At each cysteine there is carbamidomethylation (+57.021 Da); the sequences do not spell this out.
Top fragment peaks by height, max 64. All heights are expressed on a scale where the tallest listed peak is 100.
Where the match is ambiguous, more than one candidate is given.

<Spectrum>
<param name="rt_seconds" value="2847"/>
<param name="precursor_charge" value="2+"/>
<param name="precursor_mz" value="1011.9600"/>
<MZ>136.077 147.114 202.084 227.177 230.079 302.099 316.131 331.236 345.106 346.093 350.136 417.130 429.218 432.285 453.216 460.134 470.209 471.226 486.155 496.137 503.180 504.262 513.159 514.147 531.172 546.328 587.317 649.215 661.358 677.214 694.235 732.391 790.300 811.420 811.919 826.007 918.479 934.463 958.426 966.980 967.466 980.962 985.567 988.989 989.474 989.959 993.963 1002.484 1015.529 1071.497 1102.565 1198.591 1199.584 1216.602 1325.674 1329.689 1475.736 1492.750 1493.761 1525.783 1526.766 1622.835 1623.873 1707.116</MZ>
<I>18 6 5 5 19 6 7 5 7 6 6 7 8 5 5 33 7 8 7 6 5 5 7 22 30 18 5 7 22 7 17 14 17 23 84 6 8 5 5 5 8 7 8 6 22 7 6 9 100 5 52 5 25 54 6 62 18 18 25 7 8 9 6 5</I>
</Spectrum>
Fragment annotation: {"147.11": "y1 +K", "331.24": "y3 +AL", "432.29": "y4 +T", "546.33": "y5 +N", "661.36": "y6 +D", "732.39": "y7 +A", "918.48": "y8 +W", "1015.53": "y9 +P", "1102.57": "y10 +S", "1216.60": "y11 +N", "1329.69": "y12 +L", "1492.75": "y13 +Y", "230.08": "b2 +ND", "345.11": "b3 +D", "460.13": "b4 +D", "531.17": "b5 +A", "694.24": "b6 +Y", "1198.59": "y11-H2O", "1199.58": "y11-NH3", "1475.74": "y13-NH3", "513.16": "b5-H2O", "514.15": "b5-NH3", "677.21": "b6-NH3", "790.30": "b7-NH3", "202.08": "a2", "503.18": "a5", "302.10": "internal DDA", "346.09": "internal DDD", "350.14": "internal DAY", "417.13": "internal DDDA", "470.21": "internal PWAD", "136.08": "imm(Y)", "1493.76": "y13 iso1"}
First choice: NDDDAYLNSPWADNTALK
Probability correct: 99%
Molecular formula: C87H127N23O33; Theoretical neutral mass: 2021.8967 Da; Source protein: Cilia- and flagella-associated protein 298 (CFAP298, P57076); Location: 259-276; Taxon: Homo sapiens

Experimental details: Species sampled: Homo sapiens. The fragments were produced by HCD.